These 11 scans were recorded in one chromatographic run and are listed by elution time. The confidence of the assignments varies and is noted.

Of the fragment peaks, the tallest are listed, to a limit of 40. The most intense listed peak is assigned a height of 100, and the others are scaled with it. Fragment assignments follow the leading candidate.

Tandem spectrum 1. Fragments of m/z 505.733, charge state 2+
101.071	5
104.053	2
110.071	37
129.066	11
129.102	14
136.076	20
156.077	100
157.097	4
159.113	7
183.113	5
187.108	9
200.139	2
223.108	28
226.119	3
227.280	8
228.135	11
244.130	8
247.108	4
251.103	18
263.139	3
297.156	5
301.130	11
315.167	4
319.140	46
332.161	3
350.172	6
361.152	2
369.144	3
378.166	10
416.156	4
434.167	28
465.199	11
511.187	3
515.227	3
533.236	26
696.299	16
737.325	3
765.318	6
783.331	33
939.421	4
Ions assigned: y1 +H = 156.077 | y2 +Y = 319.140 | y3 +D = 434.167 | y4 +V = 533.236 | y5 +Y = 696.299 | y6 +S = 783.331 | y8 +GV = 939.421 | b2 +AG = 129.066 | b3 +V = 228.135 | b4 +S = 315.167 | y2-H2O = 301.130 | y3-H2O = 416.156 | y4-H2O = 515.227 | y6-H2O = 765.318 | b4-H2O = 297.156 | a2 = 101.071 | a3 = 200.139 | int GV-CO = 129.102 | int GV = 157.097 | int VS-CO = 159.113 | int VS = 187.108 | int SY-CO = 223.108 | int GVS-H2O = 226.119 | int GVS = 244.130 | int SY = 251.103 | int YV = 263.139 | int VSY-H2O = 332.161 | int VSY = 350.172 | int YVD = 378.166 | int SYVD = 465.199 | imm. H = 110.071 | imm. Y = 136.076
Matches:
  AGVSYVDYH 0.99

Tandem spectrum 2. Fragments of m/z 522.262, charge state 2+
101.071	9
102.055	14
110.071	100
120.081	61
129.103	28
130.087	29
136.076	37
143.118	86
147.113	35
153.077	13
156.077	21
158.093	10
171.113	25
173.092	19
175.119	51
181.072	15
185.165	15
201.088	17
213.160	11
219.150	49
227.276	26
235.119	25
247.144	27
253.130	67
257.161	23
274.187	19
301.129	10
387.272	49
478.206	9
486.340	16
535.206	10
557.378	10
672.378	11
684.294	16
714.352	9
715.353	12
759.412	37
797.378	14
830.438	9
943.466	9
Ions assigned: y1 +H = 156.077 | y2 +P = 253.130 | y7 = 684.294 | y8 +L = 797.378 | b2 +VF = 247.144 | y2-H2O = 235.119 | a2 = 219.150 | imm. H = 110.071 | imm. F = 120.081
Matches:
  VFLGTDSAPH 0.75

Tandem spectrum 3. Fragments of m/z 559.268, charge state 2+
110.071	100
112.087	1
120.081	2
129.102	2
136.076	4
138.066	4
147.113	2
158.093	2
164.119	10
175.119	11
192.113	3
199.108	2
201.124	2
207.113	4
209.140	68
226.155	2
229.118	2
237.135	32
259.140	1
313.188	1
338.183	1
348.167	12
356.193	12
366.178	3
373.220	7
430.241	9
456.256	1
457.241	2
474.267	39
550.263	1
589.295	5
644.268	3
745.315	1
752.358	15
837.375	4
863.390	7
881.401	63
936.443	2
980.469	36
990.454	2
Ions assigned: y1 +R = 175.119 | y3 +PT = 373.220 | y4 +T = 474.267 | y5 +D = 589.295 | y6 +Y = 752.358 | y7 +E = 881.401 | y8 +V = 980.469 | b2 +HV = 237.135 | b3 +E = 366.178 | b5 +YD = 644.268 | b6 +T = 745.315 | y1-NH3 = 158.093 | y2-NH3 = 259.140 | y3-NH3 = 356.193 | y4-H2O = 456.256 | y4-NH3 = 457.241 | y7-H2O = 863.390 | b3-H2O = 348.167 | a2 = 209.140 | a3 = 338.183 | prec-H2O++ = 550.263 | int TP = 199.108 | int VE-CO = 201.124 | int VE = 229.118 | imm. H = 110.071 | imm. R-NH3 = 112.087 | imm. Y = 136.076
Matches:
  HVEYDTPTR 0.99

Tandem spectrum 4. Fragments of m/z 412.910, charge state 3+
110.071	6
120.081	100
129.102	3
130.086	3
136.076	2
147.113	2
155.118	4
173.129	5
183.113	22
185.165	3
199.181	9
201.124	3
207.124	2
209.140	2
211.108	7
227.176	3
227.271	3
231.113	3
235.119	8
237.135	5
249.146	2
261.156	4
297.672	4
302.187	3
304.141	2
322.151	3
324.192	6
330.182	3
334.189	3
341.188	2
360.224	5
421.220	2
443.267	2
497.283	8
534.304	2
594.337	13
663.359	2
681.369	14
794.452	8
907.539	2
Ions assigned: y1 +K = 147.113 | y2 +N = 261.156 | y3 +V = 360.224 | y4 +H = 497.283 | y4++ = 249.146 | y5 +P = 594.337 | y5++ = 297.672 | y6 +S = 681.369 | y6++ = 341.188 | y7 +I = 794.452 | y8 +L = 907.539 | b2 +FT(-18.01) = 231.113 | b3 +V = 330.182 | b4 +L = 443.267 | y1-H2O = 129.102 | y1-NH3 = 130.086 | y6-H2O = 663.359 | a3 = 302.187 | int T(-18.01)V-CO = 155.118 | int IS-CO = 173.129 | int T(-18.01)V = 183.113 | int LI-CO = 199.181 | int IS = 201.124 | int PH-CO = 207.124 | int HV-CO = 209.140 | int LI = 227.176 | int PH = 235.119 | int HV = 237.135 | int SPH-H2O = 304.141 | int SPH = 322.151 | int PHV = 334.189 | int SPHV = 421.220 | imm. H = 110.071 | imm. F = 120.081
Matches:
  FT(-18.01)VLISPHVNK 0.85

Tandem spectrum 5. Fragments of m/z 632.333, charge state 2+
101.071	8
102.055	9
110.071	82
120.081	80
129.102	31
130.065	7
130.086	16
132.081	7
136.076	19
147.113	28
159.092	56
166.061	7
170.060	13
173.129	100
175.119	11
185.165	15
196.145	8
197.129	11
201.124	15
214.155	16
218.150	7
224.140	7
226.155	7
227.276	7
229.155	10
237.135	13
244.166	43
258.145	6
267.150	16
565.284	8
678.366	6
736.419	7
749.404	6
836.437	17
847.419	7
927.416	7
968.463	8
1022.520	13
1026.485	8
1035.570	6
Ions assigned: y1 +K = 147.113 | y5 = 565.284 | y6 +L = 678.366 | y7 +A = 749.404 | y8 +S = 836.437 | y9 +W = 1022.520 | y1-H2O = 129.102 | y1-NH3 = 130.086 | y2-H2O = 258.145 | b2-H2O = 224.140 | a1 = 101.071 | a2 = 214.155 | imm. E = 102.055 | imm. W = 159.092
Matches:
  QLWSALSTTEK 0.99

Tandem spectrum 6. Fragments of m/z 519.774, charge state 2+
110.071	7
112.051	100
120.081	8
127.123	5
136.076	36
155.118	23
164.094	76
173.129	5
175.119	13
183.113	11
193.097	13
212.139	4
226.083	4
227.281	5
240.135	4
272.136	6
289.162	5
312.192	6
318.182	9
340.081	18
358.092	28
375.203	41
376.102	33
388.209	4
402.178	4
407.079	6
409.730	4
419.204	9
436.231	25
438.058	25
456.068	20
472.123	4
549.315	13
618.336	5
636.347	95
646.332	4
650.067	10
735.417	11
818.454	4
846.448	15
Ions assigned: y1 +R = 175.119 | y2 +N = 289.162 | y3 +F = 436.231 | y4 +I = 549.315 | y5 +S = 636.347 | y6 +V = 735.417 | y7 +T(-18.01) = 818.454 | y7++ = 409.730 | y2-NH3 = 272.136 | y3-NH3 = 419.204 | y5-H2O = 618.336 | a2 = 193.097 | int IFN = 375.203 | imm. F = 120.081 | imm. Y = 136.076
Matches:
  GYT(-18.01)VSIFNR 0.90

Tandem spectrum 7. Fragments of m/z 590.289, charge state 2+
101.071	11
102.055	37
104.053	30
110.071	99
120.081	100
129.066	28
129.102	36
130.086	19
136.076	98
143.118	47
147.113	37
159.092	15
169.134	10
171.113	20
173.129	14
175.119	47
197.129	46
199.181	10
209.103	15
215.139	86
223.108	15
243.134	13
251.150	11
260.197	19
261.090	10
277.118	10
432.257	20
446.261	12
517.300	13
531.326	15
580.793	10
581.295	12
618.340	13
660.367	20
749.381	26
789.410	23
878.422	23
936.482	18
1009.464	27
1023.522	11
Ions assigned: y1 +R = 175.119 | y5 = 618.340 | y6 +M = 749.381 | y7 +E = 878.422 | y8 +M = 1009.464 | b2 +AV = 171.113 | a2 = 143.118 | imm. Q = 101.071 | imm. E = 102.055 | imm. M = 104.053
Matches:
  AVMEMMQALR 0.99

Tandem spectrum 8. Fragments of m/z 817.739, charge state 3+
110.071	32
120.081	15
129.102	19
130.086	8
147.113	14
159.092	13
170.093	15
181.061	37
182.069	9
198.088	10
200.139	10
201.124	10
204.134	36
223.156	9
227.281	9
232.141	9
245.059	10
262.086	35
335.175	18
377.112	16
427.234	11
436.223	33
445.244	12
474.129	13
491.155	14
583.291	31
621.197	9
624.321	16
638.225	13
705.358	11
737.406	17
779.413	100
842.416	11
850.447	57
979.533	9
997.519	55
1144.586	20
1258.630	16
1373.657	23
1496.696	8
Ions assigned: y1 +K = 147.113 | y2 +G = 204.134 | y6 = 705.358 | y7 +H = 842.416 | b5 = 624.321 | b6 +I = 737.406 | b8 +LE = 979.533 | b13 = 1496.696 | y1-H2O = 129.102 | y1-NH3 = 130.086 | imm. H = 110.071 | imm. W = 159.092
Matches:
  (+43.01)-ARPQQILESDAEDIHSWVEGK 0.30

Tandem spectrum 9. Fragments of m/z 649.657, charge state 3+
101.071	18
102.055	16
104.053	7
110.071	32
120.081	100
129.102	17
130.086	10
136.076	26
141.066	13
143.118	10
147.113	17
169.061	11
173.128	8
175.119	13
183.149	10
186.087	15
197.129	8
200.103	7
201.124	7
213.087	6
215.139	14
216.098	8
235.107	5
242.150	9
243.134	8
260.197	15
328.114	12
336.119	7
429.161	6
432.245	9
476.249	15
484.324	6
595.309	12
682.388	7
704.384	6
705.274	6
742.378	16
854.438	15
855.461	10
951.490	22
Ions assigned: y1 +R = 175.119 | y4 +PIV = 484.324 | y6 +DT(-18.01) = 682.388 | y8 +GD = 854.438 | y9 +P = 951.490 | y9++ = 476.249 | b2 +EL = 243.134 | a1 = 102.055 | a2 = 215.139 | int LS-CO = 173.128 | int LS = 201.124 | int SQ = 216.098 | imm. Q = 101.071 | imm. F = 120.081 | imm. Y = 136.076
Matches:
  ELLSQYDFPGDDT(-18.01)PIVR 0.20
  ELLSQYDFPGDD(-18.01)TPIVR 0.15
The fragments leave the site open.

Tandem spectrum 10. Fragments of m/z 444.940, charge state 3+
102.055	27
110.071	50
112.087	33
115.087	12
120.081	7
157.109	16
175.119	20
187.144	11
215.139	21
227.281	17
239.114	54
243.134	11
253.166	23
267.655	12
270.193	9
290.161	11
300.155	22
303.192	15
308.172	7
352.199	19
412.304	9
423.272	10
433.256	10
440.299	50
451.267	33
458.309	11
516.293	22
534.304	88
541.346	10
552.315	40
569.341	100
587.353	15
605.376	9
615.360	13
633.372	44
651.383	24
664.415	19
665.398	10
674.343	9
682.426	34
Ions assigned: none made
Matches: unassigned

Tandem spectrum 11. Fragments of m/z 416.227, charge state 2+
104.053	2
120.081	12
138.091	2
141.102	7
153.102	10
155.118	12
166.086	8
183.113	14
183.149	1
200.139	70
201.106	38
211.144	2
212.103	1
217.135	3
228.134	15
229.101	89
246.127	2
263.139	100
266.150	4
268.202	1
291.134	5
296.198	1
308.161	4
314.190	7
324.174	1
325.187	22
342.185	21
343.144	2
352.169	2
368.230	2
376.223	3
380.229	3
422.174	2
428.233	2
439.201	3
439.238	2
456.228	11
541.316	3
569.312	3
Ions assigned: y1 +F = 166.086 | y2 +P = 263.139 | y3 +L = 376.223 | b2 +MP = 229.101 | b3 +N = 343.144 | b4 +L = 456.228 | b5 +L = 569.312 | b4-NH3 = 439.201 | a2 = 201.106 | a4 = 428.233 | a5 = 541.316 | int LP-CO = 183.149 | int NL-CO = 200.139 | int LP = 211.144 | int PN = 212.103 | int NL = 228.134 | int PNL = 325.187 | imm. M = 104.053 | imm. F = 120.081
Matches:
  MPNLLPF 0.98

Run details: Digested with trypsin. The fragmentation method was HCD.